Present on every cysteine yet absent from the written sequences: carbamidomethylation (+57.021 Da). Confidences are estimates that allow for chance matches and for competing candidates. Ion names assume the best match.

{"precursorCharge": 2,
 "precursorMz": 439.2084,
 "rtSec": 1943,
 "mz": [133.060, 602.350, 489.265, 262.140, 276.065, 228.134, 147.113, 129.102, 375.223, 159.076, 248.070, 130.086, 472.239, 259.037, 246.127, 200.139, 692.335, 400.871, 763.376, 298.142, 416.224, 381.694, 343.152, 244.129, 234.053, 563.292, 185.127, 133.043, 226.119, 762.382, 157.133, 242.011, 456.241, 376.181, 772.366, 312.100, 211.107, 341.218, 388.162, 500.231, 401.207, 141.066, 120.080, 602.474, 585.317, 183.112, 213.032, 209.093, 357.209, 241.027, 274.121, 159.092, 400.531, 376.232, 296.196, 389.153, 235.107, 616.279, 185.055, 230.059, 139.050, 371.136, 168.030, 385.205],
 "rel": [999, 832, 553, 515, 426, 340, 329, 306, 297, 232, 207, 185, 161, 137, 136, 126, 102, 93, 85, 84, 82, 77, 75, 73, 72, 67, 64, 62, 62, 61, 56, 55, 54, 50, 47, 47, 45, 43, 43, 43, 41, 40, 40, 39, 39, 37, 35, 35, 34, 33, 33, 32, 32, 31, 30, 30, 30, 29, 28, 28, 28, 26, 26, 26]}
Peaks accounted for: {"y(1) +K": 147.113, "y(2) +D": 262.140, "y(3) +L": 375.223, "y(4) +N": 489.265, "y(5) +L": 602.350, "y(6) +C": 762.382, "y(6)^2": 381.694, "b(2) +DC": 276.065, "b(3) +L": 389.153, "b(5) +NL": 616.279, "y(1)-18": 129.102, "y(1)-17": 130.086, "y(2)-18": 244.129, "y(3)-18": 357.209, "y(4)-17": 472.239, "b(3)-18": 371.136, "a(2)": 248.070, "internal LN-28": 200.139, "internal LN": 228.134, "internal CL-28": 246.127, "internal CL": 274.121, "internal LNL": 341.218, "internal CLN": 388.162, "immonium C(cam)": 133.043}
Suggested sequence: DCLNLDK (confident)
Monoisotopic mass: 876.4011 Da
Intensity explained: 61%
Bond coverage: 6 of 6
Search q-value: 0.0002
Observed mass: 876.402 Da

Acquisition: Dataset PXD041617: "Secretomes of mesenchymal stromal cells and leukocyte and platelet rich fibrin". Organism: Homo sapiens. Conditions of this sample: material: L-PRF conditioned medium; extract: conditioned medium, 3 kDa ultrafiltration. Cleavage enzyme: trypsin. The mass spectrometer used was LTQ Orbitrap Elite, with HCD as the fragmentation method.